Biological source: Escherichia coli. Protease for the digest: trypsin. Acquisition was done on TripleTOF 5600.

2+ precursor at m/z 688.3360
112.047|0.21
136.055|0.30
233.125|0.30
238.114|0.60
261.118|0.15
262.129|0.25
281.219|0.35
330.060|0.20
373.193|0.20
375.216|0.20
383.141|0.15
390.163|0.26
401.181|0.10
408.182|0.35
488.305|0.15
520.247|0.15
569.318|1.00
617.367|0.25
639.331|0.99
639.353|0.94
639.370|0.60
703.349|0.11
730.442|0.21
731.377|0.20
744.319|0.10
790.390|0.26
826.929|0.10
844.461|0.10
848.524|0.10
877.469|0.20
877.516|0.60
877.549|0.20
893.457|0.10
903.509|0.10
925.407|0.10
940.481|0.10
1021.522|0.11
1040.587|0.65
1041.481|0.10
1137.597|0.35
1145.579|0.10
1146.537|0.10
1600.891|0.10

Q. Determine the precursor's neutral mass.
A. It comes to 1374.657 Da, via (m/z − 1.00728) × 2.

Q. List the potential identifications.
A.
  S[+79.9663]APYFLEILDK | firm

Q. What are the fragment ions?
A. 375.22 = y3 | 488.31 = y4 | 617.37 = y5 | 730.44 = y6 | 877.52 = y7 | 1040.59 = y8 | 1137.60 = y9 | 569.32 = y9(2+) | 238.11 = b3-H3PO4 | 401.18 = b4-H3PO4 | 790.39 = b7-H3PO4 | 639.35 = precursor-H3PO4(2+)

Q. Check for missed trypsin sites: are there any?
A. No.

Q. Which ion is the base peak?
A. m/z 569.318 = y9(2+); the last 9 residues (PYFLEILDK), charge 2+.